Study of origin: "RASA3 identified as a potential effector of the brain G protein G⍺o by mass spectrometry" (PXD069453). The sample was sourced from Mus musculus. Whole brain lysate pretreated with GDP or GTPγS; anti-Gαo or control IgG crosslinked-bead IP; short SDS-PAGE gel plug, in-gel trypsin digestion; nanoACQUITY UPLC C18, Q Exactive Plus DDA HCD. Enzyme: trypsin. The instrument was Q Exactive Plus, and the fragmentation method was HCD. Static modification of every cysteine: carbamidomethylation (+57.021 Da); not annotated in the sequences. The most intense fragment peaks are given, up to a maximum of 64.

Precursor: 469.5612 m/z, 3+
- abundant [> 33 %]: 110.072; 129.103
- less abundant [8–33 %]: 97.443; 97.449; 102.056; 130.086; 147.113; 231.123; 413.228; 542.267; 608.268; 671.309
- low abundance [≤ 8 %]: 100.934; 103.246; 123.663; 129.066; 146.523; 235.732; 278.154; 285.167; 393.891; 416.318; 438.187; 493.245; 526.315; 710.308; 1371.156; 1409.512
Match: RQQEEKDSQMK
Confidence: 99%
Modifications: none
Chemical formula: C55H95N19O22S
Theoretical neutral mass: 1405.6620 Da
Error: -0.1 ppm
Cleavages seen: 8 of 10
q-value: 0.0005
Organism: Mus musculus
Neutral mass: 1405.662 Da
Stretches of unproven order: R1-Q2, S8-Q9
Annotated peaks: 129.10 (y1-H2O), 130.09 (y1-NH3), 608.27 (y5), 542.27 (b4), 147.11 (y1), 671.31 (b5), 102.06 (imm E), 413.23 (b3), 278.15 (y2), 285.17 (b2), 493.25 (y4)